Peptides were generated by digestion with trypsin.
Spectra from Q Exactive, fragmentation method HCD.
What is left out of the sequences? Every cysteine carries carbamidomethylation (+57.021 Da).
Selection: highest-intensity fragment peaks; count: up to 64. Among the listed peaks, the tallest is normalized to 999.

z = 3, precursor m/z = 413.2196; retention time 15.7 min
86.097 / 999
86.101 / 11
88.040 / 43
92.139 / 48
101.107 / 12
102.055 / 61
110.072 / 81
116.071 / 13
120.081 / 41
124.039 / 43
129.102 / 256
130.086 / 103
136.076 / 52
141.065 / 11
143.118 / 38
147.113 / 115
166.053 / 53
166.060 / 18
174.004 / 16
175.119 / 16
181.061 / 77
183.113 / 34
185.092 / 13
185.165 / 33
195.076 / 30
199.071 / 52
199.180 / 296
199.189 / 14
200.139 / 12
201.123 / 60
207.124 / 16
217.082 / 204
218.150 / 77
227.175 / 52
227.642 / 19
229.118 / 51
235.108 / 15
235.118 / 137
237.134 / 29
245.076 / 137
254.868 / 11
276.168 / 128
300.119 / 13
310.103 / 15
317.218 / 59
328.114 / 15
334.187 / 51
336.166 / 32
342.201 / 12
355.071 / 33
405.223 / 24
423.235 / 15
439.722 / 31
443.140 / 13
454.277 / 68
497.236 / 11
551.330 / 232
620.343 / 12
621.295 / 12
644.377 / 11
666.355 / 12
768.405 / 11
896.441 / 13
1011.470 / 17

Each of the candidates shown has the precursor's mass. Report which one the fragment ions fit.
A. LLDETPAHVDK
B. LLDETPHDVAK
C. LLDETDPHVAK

LLDETDPHVAK, option C.

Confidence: secure
Assigned peaks:
86.097	imm. L/I
88.040	imm. D
101.107	imm. K
102.055	imm. E
110.072	imm. H
129.102	y1-H2O
130.086	y1-NH3
147.113	y1
199.071	internal-TD-H2O
199.180	a2
200.139	y2-H2O
201.123	y2-NH3
207.124	internal-PH-CO
217.082	internal-TD
218.150	y2
227.175	b2
227.642	y4(2+)
229.118	internal-LD
235.118	internal-PH
237.134	internal-HV
245.076	internal-DE
276.168	y5(2+)
317.218	y3
334.187	internal-PHV
342.201	b3
405.223	internal-PHVA
439.722	y8-H2O(2+)
454.277	y4
497.236	y9-H2O(2+)
551.330	y5
666.355	y6
896.441	y8
1011.470	y9